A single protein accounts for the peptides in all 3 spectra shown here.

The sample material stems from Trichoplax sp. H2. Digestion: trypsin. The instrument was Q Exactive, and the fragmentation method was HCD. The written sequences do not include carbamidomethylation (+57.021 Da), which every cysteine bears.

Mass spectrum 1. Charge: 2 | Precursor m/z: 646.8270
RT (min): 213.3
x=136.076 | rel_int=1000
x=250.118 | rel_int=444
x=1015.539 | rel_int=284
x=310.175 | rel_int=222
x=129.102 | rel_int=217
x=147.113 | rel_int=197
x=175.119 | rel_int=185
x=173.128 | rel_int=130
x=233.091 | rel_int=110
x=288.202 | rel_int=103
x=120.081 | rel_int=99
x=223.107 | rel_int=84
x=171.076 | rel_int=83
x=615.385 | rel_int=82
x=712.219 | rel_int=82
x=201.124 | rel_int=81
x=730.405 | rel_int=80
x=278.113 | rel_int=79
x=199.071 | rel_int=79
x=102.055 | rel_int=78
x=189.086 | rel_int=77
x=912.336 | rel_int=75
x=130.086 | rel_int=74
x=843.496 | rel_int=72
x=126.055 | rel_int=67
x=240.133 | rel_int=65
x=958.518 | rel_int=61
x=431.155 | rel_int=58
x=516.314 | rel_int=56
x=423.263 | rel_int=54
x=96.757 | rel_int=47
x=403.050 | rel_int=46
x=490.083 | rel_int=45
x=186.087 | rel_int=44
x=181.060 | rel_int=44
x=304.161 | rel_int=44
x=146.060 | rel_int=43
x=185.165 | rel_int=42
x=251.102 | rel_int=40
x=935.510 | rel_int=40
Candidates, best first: {"NYGDLDVLVER": "99%"}
Peak labels:
136.076	imm Y
250.118	a2
1015.539	y9
175.119	y1
615.385	y5
730.405	y6
278.113	b2
102.055	imm E
843.496	y7
958.518	y8
516.314	y4
304.161	y2

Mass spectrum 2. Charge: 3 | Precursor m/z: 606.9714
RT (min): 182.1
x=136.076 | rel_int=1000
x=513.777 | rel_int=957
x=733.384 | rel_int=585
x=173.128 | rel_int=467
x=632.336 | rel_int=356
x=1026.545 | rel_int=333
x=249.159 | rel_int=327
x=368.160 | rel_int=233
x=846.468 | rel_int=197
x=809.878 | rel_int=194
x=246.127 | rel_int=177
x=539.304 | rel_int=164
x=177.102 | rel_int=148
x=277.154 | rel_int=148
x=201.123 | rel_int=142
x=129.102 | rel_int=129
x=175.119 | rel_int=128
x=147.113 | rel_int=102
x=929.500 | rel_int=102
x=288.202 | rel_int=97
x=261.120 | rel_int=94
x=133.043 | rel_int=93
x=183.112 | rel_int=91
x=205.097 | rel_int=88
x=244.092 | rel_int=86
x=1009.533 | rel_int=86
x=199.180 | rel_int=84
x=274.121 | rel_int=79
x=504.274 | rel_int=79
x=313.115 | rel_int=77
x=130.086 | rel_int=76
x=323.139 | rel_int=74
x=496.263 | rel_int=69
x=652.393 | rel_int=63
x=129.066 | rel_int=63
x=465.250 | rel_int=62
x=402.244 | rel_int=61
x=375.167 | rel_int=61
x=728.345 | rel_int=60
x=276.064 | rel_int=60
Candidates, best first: {"AGDCIYIPGGYIHQVR": "99%"}
Peak labels:
136.076	imm Y
513.777	y9²⁺
1026.545	y9
249.159	IY-CO internal
246.127	CI-CO internal
539.304	y4
277.154	IY internal
175.119	y1
929.500	y8
133.043	imm C(cam)
244.092	b3
274.121	CI internal
652.393	y5
129.066	b2
465.250	y8²⁺
402.244	y3
375.167	PGGY internal
276.064	DC internal
Probable second peptide in the scan: GFYLTGASELR [z=2] - b2 205.097, y2 288.202, b3 368.160, y4 504.274, y6 632.336, y7 733.384, y8 846.468, y9 1009.533

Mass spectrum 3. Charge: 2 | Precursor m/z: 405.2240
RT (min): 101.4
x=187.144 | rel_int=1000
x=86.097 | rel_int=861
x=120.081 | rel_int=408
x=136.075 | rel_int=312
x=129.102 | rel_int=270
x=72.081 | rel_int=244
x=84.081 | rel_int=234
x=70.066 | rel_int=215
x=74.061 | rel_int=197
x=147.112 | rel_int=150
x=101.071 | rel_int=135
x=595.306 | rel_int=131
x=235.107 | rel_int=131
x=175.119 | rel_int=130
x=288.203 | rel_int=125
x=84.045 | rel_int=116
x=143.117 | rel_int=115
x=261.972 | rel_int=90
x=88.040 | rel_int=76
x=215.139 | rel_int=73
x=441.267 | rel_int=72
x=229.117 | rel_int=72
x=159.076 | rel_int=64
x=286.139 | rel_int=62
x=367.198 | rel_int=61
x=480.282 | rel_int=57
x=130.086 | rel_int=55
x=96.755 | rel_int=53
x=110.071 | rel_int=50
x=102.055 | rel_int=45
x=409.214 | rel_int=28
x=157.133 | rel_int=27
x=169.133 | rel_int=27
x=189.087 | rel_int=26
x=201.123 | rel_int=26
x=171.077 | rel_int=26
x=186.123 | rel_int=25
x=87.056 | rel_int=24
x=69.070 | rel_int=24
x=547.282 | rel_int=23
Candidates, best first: {"TIDLGYK": "98%"}
Peak labels:
187.144	a2
86.097	imm L/I
136.075	imm Y
129.102	y1-H2O
84.081	imm K-NH3
74.061	a1
147.112	y1
595.306	y5
88.040	imm D
215.139	b2
229.117	ID internal
286.139	DLG internal
367.198	y3
480.282	y4
130.086	y1-NH3
201.123	ID-CO internal

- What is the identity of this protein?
  JmjC domain-containing protein (TRIADDRAFT_52143, B3RLW2, Trichoplax adhaerens).

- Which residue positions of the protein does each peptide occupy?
  NYGDLDVLVER (101-111), AGDCIYIPGGYIHQVR (234-249), TIDLGYK (298-304).

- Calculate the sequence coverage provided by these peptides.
  The coverage comes to 34 of 463 residues, or 7%.